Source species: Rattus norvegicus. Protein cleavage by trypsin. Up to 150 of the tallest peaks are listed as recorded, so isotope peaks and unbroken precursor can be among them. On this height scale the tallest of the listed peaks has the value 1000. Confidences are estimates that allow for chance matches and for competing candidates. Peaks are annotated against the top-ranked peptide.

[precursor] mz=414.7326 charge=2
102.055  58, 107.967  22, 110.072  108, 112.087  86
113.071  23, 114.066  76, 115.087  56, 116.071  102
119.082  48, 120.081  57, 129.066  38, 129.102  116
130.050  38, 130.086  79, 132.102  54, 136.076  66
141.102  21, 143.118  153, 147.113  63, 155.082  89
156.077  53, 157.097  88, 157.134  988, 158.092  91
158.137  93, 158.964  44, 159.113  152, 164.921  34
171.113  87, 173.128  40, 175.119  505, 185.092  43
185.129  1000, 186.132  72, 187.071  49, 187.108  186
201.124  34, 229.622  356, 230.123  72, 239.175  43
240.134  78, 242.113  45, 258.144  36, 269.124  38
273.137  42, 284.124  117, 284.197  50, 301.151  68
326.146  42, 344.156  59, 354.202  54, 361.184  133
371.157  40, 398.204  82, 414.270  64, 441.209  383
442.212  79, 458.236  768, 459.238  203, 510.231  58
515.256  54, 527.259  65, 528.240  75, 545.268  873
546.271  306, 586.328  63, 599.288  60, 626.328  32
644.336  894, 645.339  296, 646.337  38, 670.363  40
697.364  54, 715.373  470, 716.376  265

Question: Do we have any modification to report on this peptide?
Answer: The answer is no.

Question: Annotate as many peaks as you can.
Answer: 175.119 [y1 +R], 361.184 [y3 +GE], 458.236 [y4 +P], 229.622 [y4++], 545.268 [y5 +S], 273.137 [y5++], 644.336 [y6 +V], 715.373 [y7 +A], 185.129 [b2 +LA], 284.197 [b3 +V], 158.092 [y1-NH3], 344.156 [y3-NH3], 441.209 [y4-NH3], 527.259 [y5-H2O], 528.240 [y5-NH3], 626.328 [y6-H2O], 697.364 [y7-H2O], 157.134 [a2], 143.118 [internal-AV-CO], 155.082 [internal-PG], 157.097 [internal-SP-CO], 159.113 [internal-VS-CO], 171.113 [internal-AV], 185.092 [internal-SP], 187.071 [internal-GE], 187.108 [internal-VS], 240.134 [internal-AVS-H2O], 242.113 [internal-SPG], 258.144 [internal-AVS], 284.124 [internal-PGE], 371.157 [internal-SPGE], 102.055 [imm E], 112.087 [imm R-NH3], 158.137 [a2 iso1], 186.132 [b2 iso1], 230.123 [y4++ iso1], 442.212 [y4-NH3 iso1], 459.238 [y4 iso1], 546.271 [y5 iso1], 645.339 [y6 iso1], 646.337 [y6 iso2], 716.376 [y7 iso1]

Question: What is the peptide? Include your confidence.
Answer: LAVSPGER
Confidence in the match: secure, 99%
Runners-up: n/a

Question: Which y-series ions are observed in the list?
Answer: y1, y3, y4, y5, y6 and y7.

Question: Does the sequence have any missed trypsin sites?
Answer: None were missed.

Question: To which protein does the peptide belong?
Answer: Ig-like domain-containing protein (A0ABK0LT03), residues 22 to 29; the same sequence is also encoded elsewhere (other genes: 4).